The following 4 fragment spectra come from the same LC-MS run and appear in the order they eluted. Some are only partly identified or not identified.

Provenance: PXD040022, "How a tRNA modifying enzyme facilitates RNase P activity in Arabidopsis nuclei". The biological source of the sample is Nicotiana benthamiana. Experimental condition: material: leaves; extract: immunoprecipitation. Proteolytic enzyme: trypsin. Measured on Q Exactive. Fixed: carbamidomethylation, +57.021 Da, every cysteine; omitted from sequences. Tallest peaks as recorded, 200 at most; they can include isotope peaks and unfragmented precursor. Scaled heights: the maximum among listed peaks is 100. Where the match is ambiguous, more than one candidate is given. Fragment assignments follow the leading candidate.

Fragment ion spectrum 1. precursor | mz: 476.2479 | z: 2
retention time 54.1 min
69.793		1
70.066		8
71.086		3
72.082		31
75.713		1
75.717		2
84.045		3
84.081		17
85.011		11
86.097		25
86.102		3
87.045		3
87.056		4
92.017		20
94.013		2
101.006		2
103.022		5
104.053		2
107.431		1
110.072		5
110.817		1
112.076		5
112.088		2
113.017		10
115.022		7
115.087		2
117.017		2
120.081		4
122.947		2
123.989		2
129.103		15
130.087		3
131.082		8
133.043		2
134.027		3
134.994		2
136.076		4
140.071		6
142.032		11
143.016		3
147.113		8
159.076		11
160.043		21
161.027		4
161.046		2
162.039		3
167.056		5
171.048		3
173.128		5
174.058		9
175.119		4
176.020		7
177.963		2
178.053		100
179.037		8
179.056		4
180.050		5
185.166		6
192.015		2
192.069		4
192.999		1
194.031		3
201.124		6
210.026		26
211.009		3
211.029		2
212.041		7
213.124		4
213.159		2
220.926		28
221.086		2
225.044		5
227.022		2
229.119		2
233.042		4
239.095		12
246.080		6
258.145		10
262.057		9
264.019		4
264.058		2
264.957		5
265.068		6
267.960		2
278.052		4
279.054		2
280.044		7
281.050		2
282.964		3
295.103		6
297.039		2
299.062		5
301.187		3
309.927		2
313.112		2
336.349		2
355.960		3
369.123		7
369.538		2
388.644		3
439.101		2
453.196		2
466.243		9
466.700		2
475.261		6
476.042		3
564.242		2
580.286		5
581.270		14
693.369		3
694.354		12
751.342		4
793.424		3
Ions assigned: [(175.119, "y_1"), (466.243, "y_4"), (581.270, "y_5"), (694.354, "y_6"), (793.424, "y_7"), (159.076, "b_2"), (258.145, "b_3"), (564.242, "y_5-NH3"), (131.082, "a_2"), (72.082, "immonium V"), (86.097, "immonium L/I"), (112.088, "immonium R-NH3"), (136.076, "immonium Y")]
Peptide call: SAVIN(deam)AGYR
Estimated confidence: 70%
Close rivals: none

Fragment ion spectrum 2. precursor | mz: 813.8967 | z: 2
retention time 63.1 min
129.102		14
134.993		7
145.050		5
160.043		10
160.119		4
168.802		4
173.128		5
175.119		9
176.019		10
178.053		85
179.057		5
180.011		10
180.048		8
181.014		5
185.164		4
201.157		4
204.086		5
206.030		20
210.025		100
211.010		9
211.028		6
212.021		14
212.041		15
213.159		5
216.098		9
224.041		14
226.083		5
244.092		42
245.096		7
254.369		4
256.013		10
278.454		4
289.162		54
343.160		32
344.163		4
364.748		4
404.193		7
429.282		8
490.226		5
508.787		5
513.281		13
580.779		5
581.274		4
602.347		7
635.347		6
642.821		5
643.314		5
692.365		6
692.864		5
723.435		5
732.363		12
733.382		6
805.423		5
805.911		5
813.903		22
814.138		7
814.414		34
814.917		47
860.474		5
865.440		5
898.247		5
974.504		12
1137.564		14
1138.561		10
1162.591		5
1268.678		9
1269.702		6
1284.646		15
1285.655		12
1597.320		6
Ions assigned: [(175.119, "y_1"), (289.162, "y_2"), (404.193, "y_3"), (732.363, "y_6"), (974.504, "y_8"), (1137.564, "y_9"), (1284.646, "y_10"), (642.821, "y_10^2+"), (692.365, "y_11^2+"), (244.092, "b_2"), (343.160, "b_3"), (490.226, "b_4"), (226.083, "b_2-H2O"), (216.098, "a_2"), (813.903, "prec^2+"), (245.096, "b_2 isotope"), (344.163, "b_3 isotope"), (692.864, "y_11^2+ isotope"), (1138.561, "y_9 isotope"), (1285.655, "y_10 isotope")]
Peptide call: N(deam)QVFYNKTQVN(deam)NR
Estimated confidence: 60%
Close rivals: NQ(deam)VFYNKTQVN(deam)NR (35%)
The site of the modification is ambiguous.

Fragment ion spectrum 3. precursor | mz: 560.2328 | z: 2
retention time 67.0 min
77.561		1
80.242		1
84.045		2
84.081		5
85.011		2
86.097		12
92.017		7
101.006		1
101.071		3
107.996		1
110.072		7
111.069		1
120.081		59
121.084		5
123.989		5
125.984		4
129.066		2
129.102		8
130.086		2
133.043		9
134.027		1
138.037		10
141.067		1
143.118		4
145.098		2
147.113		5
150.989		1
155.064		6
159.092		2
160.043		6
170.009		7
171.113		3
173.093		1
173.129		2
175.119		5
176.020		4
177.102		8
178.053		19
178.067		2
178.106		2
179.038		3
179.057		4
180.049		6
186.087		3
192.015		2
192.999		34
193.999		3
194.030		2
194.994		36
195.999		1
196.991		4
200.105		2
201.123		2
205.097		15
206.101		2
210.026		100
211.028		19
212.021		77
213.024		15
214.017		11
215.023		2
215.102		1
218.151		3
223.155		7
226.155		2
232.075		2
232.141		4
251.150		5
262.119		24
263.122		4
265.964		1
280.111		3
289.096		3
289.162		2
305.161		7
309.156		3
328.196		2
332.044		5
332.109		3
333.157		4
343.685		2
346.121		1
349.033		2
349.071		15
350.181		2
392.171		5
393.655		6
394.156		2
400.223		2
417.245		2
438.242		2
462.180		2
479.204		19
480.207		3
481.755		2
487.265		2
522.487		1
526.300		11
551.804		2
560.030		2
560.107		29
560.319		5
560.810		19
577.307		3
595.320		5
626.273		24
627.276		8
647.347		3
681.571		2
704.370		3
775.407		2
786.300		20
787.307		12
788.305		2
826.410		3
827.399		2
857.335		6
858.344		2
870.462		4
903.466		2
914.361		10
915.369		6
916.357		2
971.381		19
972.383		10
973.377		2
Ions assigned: [(175.119, "y_1"), (232.141, "y_2"), (392.171, "y_3"), (479.204, "y_4"), (626.273, "y_5"), (786.300, "y_6"), (393.655, "y_6^2+"), (857.335, "y_7"), (914.361, "y_8"), (971.381, "y_9"), (205.097, "b_2"), (262.119, "b_3"), (333.157, "b_4"), (462.180, "y_4-NH3"), (177.102, "a_2"), (305.161, "a_4"), (186.087, "internal GGA"), (289.096, "internal GAC"), (346.121, "internal GGAC"), (120.081, "immonium F"), (133.043, "immonium C(cam)"), (121.084, "immonium F isotope"), (178.106, "a_2 isotope"), (206.101, "b_2 isotope"), (263.122, "b_3 isotope"), (394.156, "y_6^2+ isotope"), (480.207, "y_4 isotope"), (627.276, "y_5 isotope"), (787.307, "y_6 isotope"), (788.305, "y_6 2nd isotope"), (858.344, "y_7 isotope"), (915.369, "y_8 isotope"), (972.383, "y_9 isotope")]
Peptide call: FGGACFSCGR picked at isotope +1
Estimated confidence: 99%
Close rivals: none
Mods: only the fixed ones
Residues the ladder does not order: none

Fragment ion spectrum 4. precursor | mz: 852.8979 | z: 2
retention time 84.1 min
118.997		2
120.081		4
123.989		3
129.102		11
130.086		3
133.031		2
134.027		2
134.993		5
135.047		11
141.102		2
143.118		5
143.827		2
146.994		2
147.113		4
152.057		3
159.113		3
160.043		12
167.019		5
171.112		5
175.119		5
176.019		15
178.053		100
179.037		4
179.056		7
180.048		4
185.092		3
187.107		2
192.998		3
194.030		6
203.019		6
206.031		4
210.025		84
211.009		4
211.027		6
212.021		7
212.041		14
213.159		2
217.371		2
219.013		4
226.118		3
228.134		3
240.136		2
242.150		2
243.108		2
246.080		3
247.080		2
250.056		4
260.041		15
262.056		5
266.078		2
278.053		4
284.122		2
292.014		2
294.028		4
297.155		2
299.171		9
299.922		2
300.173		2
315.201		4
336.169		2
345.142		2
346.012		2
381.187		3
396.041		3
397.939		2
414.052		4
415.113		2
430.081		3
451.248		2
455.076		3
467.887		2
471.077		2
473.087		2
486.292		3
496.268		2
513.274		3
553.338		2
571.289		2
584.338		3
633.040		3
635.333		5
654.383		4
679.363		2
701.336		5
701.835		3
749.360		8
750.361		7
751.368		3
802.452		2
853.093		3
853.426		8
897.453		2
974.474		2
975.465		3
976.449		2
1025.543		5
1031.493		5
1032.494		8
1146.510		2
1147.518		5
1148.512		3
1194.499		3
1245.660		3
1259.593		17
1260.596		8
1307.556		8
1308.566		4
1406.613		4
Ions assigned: [(175.119, "y_1"), (749.360, "y_6"), (974.474, "y_8"), (1031.493, "y_9"), (1146.510, "y_10"), (171.112, "b_2"), (299.171, "b_3"), (143.118, "a_2"), (120.081, "immonium F"), (300.173, "b_3 isotope"), (750.361, "y_6 isotope"), (751.368, "y_6 2nd isotope"), (1032.494, "y_9 isotope"), (1147.518, "y_10 isotope"), (1148.512, "y_10 2nd isotope")]
Peptide call: GIQVCDGPQPSDQFR picked at isotope +1
Estimated confidence: 55%
Close rivals: none